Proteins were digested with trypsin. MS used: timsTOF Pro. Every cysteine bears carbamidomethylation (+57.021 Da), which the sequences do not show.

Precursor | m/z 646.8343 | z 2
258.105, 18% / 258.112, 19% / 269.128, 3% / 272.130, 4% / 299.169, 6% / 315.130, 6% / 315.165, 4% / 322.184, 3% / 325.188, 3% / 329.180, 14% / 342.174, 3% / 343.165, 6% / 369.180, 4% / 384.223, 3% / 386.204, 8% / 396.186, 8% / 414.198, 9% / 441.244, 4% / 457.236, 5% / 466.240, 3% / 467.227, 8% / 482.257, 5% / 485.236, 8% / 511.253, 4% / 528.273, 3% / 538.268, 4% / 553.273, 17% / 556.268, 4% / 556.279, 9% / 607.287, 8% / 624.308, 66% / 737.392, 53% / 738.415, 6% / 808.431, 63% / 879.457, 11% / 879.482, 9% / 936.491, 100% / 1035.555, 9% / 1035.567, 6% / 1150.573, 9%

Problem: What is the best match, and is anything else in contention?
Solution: AADVGAAIASGSFR, almost certain, 99%

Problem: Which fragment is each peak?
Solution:
- b3, 258.105
- int(VGAA), 299.169
- y2, 322.184
- int(IASG), 329.180
- a5, 386.204
- b5-18, 396.186
- b5, 414.198
- a6, 457.236
- y4, 466.240
- b6-18, 467.227
- b6, 485.236
- a7, 528.273
- b7-18, 538.268
- y5, 553.273
- b7, 556.268
- y6-17, 607.287
- y6, 624.308
- y7, 737.392
- y8, 808.431
- y9, 879.457
- y10, 936.491
- y11, 1035.555
- y12, 1150.573

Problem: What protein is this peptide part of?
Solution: Flavin prenyltransferase UbiX (ubiX, A0A0H3CD02), residues 73 to 86.

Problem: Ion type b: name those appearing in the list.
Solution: b3, b5, b6 and b7.

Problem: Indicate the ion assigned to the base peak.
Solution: That peak, m/z 936.491, is y10: the last 10 residues (GAAIASGSFR), charge 1+.

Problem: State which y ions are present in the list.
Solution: y2, y4, y5, y6, y7, y8, y9, y10, y11 and y12.